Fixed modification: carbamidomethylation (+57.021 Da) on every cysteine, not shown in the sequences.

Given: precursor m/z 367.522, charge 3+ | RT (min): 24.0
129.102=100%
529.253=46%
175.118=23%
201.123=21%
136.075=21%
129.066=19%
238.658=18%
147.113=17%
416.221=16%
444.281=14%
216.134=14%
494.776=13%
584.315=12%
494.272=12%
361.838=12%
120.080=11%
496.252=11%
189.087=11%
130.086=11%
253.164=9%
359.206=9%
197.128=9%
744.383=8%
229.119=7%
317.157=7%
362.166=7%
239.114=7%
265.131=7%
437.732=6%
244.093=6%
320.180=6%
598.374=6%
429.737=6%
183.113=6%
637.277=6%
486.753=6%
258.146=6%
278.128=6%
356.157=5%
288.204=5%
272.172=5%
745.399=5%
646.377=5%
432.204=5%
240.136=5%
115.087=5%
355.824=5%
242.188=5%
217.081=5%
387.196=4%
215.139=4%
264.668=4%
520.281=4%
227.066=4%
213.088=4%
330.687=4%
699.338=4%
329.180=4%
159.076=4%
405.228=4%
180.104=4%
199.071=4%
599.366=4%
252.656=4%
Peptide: GADLSKPPCR
Est. probability: 0.99
Not ruled out: none in contention
Theoretical neutral mass: 1099.5444 Da; Matched intensity: 19%; Source protein: Arginyl-tRNA--protein transferase 1 (Ate1, A0A8C2MA08); Protein positions: 199-208; Species: Cricetulus griseus; Neutral mass: 1099.544 Da; Residues the ladder does not order: G1-A2, P8-C9
Interpreted peaks: 529.253: y4, 175.118: y1, 129.066: b2, 744.383: y6, 265.131: y4^2, 244.093: b3, 486.753: y8^2, 432.204: y3, 329.180: y5^2

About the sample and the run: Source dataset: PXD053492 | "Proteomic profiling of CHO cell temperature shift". This one is from Cricetulus griseus. Sample details: strain: CHO-K1 (monoclonal antibody producing); material: cells; medium: SFM-II; treatment: 37 °C (no shift). Peptides were generated by digestion with trypsin. The peptide ions were fragmented by HCD; the mass spectrometer was Orbitrap Eclipse.